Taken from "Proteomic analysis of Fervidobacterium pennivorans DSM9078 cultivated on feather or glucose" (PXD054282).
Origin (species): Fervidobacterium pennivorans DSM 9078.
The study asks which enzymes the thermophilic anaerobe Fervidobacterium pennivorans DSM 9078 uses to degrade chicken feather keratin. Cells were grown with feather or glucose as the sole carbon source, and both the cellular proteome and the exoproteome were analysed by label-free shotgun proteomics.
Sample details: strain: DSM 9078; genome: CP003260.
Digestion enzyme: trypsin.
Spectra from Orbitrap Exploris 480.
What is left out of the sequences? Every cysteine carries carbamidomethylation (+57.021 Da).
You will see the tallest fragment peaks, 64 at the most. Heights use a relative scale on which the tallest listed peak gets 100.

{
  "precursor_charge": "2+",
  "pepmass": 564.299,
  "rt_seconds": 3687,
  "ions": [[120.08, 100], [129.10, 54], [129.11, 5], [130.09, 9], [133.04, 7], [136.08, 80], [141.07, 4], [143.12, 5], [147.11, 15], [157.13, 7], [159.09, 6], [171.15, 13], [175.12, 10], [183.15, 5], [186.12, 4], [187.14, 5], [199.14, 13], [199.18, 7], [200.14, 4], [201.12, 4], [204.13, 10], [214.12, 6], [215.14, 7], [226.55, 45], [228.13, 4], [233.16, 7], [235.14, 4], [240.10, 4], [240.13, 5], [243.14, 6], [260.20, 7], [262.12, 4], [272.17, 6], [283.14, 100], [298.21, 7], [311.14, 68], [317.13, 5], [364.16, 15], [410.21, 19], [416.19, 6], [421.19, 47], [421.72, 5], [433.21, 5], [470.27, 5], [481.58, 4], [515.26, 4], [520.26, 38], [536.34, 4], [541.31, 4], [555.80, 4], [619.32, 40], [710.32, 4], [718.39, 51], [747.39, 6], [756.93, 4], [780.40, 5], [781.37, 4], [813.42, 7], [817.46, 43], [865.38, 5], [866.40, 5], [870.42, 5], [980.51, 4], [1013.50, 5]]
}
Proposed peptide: FYVVVVGCGK
Estimated confidence: 99%
Lower-ranked matches: none
PTMs: only the fixed ones | Molecular formula: C53H82N12O13S | Theoretical neutral mass: 1126.5845 Da | Share of listed intensity explained: 75% | Bonds covered: 9 of 9 | Protein: K+ transport system, NAD-binding component (Ferpe_1954, H9UER0) | Residues: 16-25 | Species: Fervidobacterium pennivorans | Precursor neutral mass: 1126.583 Da
Matched peaks: 120.08 (F immonium) | 129.10 (y1-H2O) | 130.09 (y1-NH3) | 133.04 (C(cam) immonium) | 136.08 (Y immonium) | 147.11 (y1) | 171.15 (internal VV-CO) | 186.12 (y2-H2O) | 199.14 (internal VV) | 204.13 (y2) | 283.14 (a2) | 298.21 (internal VVV) | 311.14 (b2) | 317.13 (internal VGC) | 364.16 (y3) | 410.21 (b3) | 416.19 (internal VVGC) | 421.19 (y4) | 520.26 (y5) | 619.32 (y6) | 718.39 (y7) | 817.46 (y8) | 980.51 (y9)